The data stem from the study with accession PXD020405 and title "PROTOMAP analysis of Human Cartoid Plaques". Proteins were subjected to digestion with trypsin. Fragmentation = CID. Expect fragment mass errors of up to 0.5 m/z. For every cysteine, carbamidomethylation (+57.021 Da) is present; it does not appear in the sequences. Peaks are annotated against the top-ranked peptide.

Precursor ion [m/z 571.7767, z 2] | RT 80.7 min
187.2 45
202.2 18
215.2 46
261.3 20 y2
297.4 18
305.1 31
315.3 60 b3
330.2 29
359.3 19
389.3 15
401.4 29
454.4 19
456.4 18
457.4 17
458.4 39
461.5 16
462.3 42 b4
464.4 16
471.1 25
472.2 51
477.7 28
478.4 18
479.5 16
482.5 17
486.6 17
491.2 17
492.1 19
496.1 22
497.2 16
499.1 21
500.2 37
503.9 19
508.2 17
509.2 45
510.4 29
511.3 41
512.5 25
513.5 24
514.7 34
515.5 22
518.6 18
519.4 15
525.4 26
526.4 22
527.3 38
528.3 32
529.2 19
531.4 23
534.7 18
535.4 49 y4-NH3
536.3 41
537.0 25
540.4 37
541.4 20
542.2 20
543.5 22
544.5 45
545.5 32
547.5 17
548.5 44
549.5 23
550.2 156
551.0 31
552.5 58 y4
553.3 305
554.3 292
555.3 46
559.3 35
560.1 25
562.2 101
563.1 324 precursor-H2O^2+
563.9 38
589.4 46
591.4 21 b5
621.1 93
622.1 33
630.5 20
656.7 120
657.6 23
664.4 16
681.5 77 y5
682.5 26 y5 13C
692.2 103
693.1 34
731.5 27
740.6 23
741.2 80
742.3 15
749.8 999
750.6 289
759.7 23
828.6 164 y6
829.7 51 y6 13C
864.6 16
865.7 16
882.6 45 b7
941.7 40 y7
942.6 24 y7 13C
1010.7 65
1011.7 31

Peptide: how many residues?
The peptide has 9 residues.

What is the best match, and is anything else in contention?
NSLFEYQKN (0.99)

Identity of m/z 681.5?
Peak m/z 681.5 -> y5: the last 5 residues (EYQKN), charge 1+.

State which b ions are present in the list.
b3, b4, b5 and b7.

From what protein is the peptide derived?
Fibrinogen alpha chain (FGA, P02671), residues 90 to 98.